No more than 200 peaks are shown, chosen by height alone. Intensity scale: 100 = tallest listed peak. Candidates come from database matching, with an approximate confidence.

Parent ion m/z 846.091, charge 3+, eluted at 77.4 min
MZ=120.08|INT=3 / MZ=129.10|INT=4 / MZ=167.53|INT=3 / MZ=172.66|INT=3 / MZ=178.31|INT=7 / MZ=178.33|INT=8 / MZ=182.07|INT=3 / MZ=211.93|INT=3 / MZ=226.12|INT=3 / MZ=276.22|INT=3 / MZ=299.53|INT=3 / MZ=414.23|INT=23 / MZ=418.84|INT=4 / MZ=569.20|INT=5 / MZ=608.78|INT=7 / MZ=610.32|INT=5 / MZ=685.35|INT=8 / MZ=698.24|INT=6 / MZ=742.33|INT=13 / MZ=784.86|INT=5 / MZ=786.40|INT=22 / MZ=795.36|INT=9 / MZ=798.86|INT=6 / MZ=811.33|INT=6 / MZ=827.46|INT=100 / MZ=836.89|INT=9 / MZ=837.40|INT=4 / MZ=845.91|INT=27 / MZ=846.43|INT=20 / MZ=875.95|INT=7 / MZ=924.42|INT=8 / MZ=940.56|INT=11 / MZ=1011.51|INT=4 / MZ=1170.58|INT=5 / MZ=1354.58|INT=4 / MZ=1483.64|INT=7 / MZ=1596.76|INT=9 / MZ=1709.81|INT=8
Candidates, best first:
1. KQEADLTPQC[Nethylmaleimide]DELIPAAEQLAK 90%
PTMs: N-ethylmaleimide on C10; Intensity explained: 64%; Cleavages seen: 7 of 21; Protein: BY PROTMAP: gi|472580858|gb|EMS18625.1| 26S proteasome regulatory subunit N5 [Rhodosporidium toruloides NP11] gi|647403496|emb|CDR49610.1| RHTO0S28e01618g1_1 [Rhodosporidium toruloides] (FGENESH: predicted gene_5.201, A0A0K3CE45); Position in protein: 10-31; Species: Rhodotorula toruloides; Neutral mass: 2535.251 Da
Labelled peaks:
827.46 → y8
414.23 → y8^2+
786.40 → b7
742.33 → b12^2+
940.56 → y9
685.35 → b6
1709.81 → b14
1483.64 → b12
875.95 → y15^2+
698.24 → PQC[Nethylmaleimide]DE internal
811.33 → PQC[Nethylmaleimide]DEL internal
798.86 → b13^2+
569.20 → PQC[Nethylmaleimide]D internal
610.32 → PAAEQL internal
1354.58 → b11
1011.51 → b9
129.10 → y1-H2O
226.12 → PQ internal
120.08 → b2-H2O^2+

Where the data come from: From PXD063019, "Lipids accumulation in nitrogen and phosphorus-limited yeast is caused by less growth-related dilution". Organisms in this study: Yarrowia lipolytica and Rhodotorula toruloides. Recorded for this sample: strain: IFO0880; material: cells; method: label-free data-dependent acquisition, Orbitrap Fusion Lumos. Digest: trypsin. Note that fragmentation was by HCD.